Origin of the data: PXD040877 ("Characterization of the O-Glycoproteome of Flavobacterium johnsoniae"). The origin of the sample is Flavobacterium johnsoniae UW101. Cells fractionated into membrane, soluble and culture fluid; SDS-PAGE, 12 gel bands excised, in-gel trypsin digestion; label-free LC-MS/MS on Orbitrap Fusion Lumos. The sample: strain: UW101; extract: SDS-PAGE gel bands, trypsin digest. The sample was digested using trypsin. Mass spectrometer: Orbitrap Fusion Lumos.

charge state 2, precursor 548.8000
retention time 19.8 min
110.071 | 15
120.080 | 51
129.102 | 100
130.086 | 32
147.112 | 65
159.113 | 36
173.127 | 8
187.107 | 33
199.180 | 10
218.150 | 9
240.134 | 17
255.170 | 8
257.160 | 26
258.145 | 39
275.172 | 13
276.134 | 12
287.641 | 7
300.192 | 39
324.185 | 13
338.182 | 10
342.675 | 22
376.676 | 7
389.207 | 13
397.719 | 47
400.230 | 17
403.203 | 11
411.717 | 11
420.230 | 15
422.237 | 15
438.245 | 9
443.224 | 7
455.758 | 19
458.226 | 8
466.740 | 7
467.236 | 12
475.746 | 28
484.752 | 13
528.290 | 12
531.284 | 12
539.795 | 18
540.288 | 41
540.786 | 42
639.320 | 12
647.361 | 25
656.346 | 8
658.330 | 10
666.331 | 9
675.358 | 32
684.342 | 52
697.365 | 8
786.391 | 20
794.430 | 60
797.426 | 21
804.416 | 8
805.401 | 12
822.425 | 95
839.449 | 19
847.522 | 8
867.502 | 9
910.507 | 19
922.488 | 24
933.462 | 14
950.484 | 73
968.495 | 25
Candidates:
* KRDQFFQK 99%
Mods: none; Formula: C50H77N15O13; Precursor error: +2.7 ppm; Bond coverage: 6 of 7; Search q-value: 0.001; Protein's organism: Flavobacterium johnsoniae; Observed mass: 1095.585 Da; Residues the ladder does not order: R2-D3
Annotation:
| m/z | ion |
|---|---|
| 120.08 | F immonium |
| 129.10 | y1-H2O |
| 130.09 | y1-NH3 |
| 147.11 | y1 |
| 257.16 | y2-H2O |
| 258.15 | y2-NH3 |
| 275.17 | y2 |
| 276.13 | internal QF |
| 338.18 | b5^2 |
| 400.23 | b3 |
| 403.20 | b6-NH3^2 |
| 411.72 | b6^2 |
| 422.24 | y3 |
| 466.74 | b7-H2O^2 |
| 467.24 | b7-NH3^2 |
| 475.75 | b7^2 |
| 484.75 | y7^2 |
| 528.29 | b4 |
| 539.80 | prec-H2O^2 |
| 540.29 | prec-NH3^2 |
| 540.79 | prec-NH3^2 isotope |
| 647.36 | a5 |
| 658.33 | b5-NH3 |
| 675.36 | b5 |
| 697.37 | y5 |
| 794.43 | a6 |
| 804.42 | b6-H2O |
| 805.40 | b6-NH3 |
| 822.43 | b6 |
| 922.49 | a7 |
| 933.46 | b7-NH3 |
| 950.48 | b7 |
| 968.50 | y7 |
Probable co-eluting peptide: SVLIHSQNAK/2 at m/z 548.81, with b2 187.11, y2 218.15, b3 300.19, y6 684.34, y7 797.43, y8 910.51